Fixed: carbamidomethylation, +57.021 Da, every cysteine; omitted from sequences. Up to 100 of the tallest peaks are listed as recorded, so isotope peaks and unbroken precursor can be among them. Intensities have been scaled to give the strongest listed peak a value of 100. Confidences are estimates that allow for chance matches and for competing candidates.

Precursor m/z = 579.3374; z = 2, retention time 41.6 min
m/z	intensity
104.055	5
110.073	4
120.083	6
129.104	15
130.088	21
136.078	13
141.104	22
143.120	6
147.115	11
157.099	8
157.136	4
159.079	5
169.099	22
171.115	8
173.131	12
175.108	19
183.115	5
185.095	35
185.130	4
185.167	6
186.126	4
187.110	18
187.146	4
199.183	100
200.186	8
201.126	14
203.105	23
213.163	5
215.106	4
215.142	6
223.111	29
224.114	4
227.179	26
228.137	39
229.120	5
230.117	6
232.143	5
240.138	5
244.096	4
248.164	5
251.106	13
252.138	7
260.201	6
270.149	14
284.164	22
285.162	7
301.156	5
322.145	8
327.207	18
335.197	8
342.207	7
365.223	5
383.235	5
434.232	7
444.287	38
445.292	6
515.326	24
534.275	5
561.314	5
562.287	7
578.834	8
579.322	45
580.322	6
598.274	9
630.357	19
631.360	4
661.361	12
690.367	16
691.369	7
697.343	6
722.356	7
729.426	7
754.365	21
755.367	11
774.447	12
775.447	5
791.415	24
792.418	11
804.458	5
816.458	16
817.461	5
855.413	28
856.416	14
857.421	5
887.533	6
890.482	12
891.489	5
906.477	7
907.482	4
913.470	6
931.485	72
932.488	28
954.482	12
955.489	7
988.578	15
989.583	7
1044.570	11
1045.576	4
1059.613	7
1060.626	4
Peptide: IIDSVDAPSIK (prob. 0.90)
Molecular formula: C51H88N12O18; Theoretical neutral mass: 1156.6340 Da; Precursor error: +22.7 ppm; Bond coverage: 9 of 10; Measured neutral mass: 1156.660 Da
Annotation: 129.104 -> y1-18, 130.088 -> y1-17, 147.115 -> y1, 199.183 -> a2, 200.186 -> a2 iso1, 227.179 -> b2, 260.201 -> y2, 342.207 -> b3, 444.287 -> y4, 445.292 -> y4 iso1, 515.326 -> y5, 630.357 -> y6, 631.360 -> y6 iso1, 729.426 -> y7, 816.458 -> y8, 817.461 -> y8 iso1, 913.470 -> y9-18, 931.485 -> y9, 932.488 -> y9 iso1, 1044.570 -> y10, 1045.576 -> y10 iso1

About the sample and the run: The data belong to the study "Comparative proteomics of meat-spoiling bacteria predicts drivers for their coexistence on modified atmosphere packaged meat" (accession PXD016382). Recorded for this sample: material: bacterial cells; medium: meat simulation medium; time: exponential growth phase. Digestion was done with trypsin. Spectra were acquired by HCD fragmentation; the instrument was Q Exactive HF-X.